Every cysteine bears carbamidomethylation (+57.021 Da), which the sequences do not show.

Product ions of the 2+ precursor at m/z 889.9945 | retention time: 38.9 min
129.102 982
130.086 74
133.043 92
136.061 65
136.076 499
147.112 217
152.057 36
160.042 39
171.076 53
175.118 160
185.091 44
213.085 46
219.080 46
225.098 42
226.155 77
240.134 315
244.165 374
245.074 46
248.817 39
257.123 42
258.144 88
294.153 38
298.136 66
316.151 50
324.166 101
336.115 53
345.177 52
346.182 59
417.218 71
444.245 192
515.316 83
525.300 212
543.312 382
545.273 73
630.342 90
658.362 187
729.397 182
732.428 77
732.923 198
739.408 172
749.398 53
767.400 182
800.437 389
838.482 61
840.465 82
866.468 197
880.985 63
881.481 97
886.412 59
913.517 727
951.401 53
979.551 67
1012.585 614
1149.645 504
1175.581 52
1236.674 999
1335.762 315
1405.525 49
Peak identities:
mz,ion
175.118,y1
225.098,internal SH
240.134,internal EK-H2O
257.123,internal QAG
258.144,internal EK
298.136,b3-H2O
316.151,b3
324.166,internal VSH
345.177,internal SEK
346.182,y3
417.218,y4
444.245,b4
515.316,a5
525.300,b5-H2O
543.312,b5
545.273,y5
630.342,b6
658.362,y6
729.397,y7
732.428,y14++
739.408,a7
749.398,b7-H2O
767.400,b7
800.437,y8
840.465,y16++
866.468,b8
880.985,prec-H2O++
881.481,prec-NH3++
913.517,y9
979.551,b9
1012.585,y10
1149.645,y11
1236.674,y12
Best match: VSEKVSHVLAALQAGNR, probability 99%
Monoisotopic mass: 1777.9799 Da
Precursor error: -3.1 ppm
Share of listed intensity explained: 65%
Backbone bonds with an ion: 14 of 16
Observed mass: 1777.974 Da
Order not shown by the fragments: S2-E3, G15-N16

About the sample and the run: The specimen is from Homo sapiens. Protease: trypsin. The method of fragmentation was HCD.